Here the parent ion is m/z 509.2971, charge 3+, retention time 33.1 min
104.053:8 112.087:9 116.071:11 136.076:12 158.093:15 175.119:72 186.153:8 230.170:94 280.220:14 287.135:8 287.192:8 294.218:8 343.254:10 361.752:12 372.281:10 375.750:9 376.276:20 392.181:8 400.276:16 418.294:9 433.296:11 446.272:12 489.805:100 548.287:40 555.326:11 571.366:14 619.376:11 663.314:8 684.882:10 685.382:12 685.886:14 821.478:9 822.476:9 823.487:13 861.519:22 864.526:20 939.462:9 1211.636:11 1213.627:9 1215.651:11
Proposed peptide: (+229.16)-K(+229.16)YIDMIER [0.99]
Modifications: a TMT 6/10/11-plex tag on the N-terminus and a TMT 6/10/11-plex tag on K1; Chemical formula: C63[13C]8H118N14[15N]2O18S; Monoisotopic mass: 1524.8740 Da; Explained intensity: 57%; Bond coverage: 6 of 7; Protein match: Serotransferrin (tfa, B8JL43); Residues: 643-650; Species: Danio rerio; Observed mass: 1524.869 Da; Order not fixed by the main ion series: I6-E7
Assigned peaks: 175.119 y1; 548.287 y4; 663.314 y5; 939.462 y7; 294.218 b1(2+); 375.750 b2(2+); 489.805 b4(2+); 555.326 b5(2+); 158.093 y1-NH3; 287.135 y2-NH3; 392.181 internal YID; 104.053 imm M; 112.087 imm R-NH3; 136.076 imm Y; 230.170 tag ion

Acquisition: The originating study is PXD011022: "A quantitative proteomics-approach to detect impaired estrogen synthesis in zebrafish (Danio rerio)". Taxonomy: Danio rerio. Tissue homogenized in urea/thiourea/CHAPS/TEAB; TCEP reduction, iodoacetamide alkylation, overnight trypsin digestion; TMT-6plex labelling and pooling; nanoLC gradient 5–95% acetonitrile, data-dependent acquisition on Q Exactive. The sample: material: testis; time: 21 days exposure. The peptides come from proteins digested with trypsin. Instrument = Q Exactive.